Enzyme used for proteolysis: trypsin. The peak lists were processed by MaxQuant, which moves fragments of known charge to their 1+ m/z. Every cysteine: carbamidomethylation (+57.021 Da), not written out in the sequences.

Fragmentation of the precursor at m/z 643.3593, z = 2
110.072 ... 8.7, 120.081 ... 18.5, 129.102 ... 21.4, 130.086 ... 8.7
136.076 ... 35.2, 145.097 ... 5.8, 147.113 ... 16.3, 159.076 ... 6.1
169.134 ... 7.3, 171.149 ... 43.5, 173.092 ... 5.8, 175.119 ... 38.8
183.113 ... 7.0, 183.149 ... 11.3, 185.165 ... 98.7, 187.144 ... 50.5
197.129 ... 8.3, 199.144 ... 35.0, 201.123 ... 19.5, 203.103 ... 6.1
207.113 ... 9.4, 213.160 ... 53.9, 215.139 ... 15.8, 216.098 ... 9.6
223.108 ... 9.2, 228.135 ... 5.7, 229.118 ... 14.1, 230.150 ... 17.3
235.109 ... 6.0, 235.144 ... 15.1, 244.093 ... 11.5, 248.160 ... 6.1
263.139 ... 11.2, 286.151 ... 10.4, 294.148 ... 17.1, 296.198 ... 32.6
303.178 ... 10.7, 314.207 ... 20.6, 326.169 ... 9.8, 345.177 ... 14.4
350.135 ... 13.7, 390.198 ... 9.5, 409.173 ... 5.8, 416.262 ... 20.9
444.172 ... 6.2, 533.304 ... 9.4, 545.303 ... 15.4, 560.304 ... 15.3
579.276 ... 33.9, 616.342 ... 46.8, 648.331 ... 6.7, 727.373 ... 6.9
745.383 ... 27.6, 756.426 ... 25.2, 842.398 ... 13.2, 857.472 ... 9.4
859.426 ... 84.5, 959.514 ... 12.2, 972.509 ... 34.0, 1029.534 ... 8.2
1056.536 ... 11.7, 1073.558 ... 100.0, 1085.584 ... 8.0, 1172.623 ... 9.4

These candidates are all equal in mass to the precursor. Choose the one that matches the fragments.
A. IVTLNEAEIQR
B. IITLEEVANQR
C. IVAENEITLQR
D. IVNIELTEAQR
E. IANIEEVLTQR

Candidate A.

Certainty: 0.99
Marked peaks:
* 175.119 = y1
* 183.113 = internal VT-H2O
* 185.165 = a2
* 187.144 = internal TL-CO
* 197.129 = internal TL-H2O
* 201.123 = internal VT
* 213.160 = b2
* 215.139 = internal TL
* 216.098 = internal NE-CO
* 228.135 = internal LN
* 244.093 = internal NE
* 286.151 = y2-NH3
* 296.198 = b3-H2O
* 303.178 = y2
* 314.207 = b3
* 416.262 = y3
* 444.172 = internal NEAE
* 545.303 = y4
* 616.342 = y5
* 727.373 = y6-H2O
* 745.383 = y6
* 842.398 = y7-NH3
* 859.426 = y7
* 972.509 = y8
* 1056.536 = y9-NH3
* 1073.558 = y9
* 1172.623 = y10